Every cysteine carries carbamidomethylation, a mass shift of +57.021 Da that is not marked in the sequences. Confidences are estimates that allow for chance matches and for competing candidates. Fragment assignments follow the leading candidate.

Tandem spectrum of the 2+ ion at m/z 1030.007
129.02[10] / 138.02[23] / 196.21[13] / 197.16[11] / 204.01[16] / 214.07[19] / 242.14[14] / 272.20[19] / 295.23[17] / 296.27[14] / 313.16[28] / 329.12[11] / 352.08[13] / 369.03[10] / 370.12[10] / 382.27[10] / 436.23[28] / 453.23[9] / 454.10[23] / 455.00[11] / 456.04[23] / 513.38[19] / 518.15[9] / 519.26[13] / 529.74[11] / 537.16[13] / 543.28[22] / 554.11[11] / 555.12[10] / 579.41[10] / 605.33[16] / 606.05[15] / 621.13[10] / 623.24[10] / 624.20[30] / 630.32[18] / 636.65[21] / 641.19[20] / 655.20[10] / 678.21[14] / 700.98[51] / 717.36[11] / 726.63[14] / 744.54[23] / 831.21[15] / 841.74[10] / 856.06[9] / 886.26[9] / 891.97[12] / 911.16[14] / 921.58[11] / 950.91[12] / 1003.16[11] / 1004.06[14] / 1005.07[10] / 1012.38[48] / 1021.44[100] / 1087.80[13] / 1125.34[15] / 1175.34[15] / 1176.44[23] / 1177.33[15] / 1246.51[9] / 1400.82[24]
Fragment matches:
mz,ion
272.20,y2
543.28,y5
630.32,y6
717.36,y7
1246.51,y13
700.98,y15 2+
744.54,y16 2+
242.14,b2
313.16,b3
295.23,b3-H2O
453.23,b5-H2O
214.07,a2
Top hit: QLAGTTSPGAGSTVNSSSPSPR
Match probability: 99%
Formula: C83H139N27O34
Calculated monoisotopic mass: 2057.9978 Da
Share of listed intensity explained: 22%
Cleavages seen: 9 of 21
Neutral mass: 2057.999 Da
Residues whose order the peaks leave open: Q1-L2, G4-T6, P8-G9, A10-N15, S18-S20, P21-R22

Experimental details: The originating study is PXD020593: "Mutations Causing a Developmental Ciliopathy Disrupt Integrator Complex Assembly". Organisms in this study: Drosophila melanogaster and Homo sapiens. The sample: strain: S2. Proteolysis: trypsin. Measurements were performed with Orbitrap Fusion as the instrument. Fragment m/z values are accurate only to about 0.5.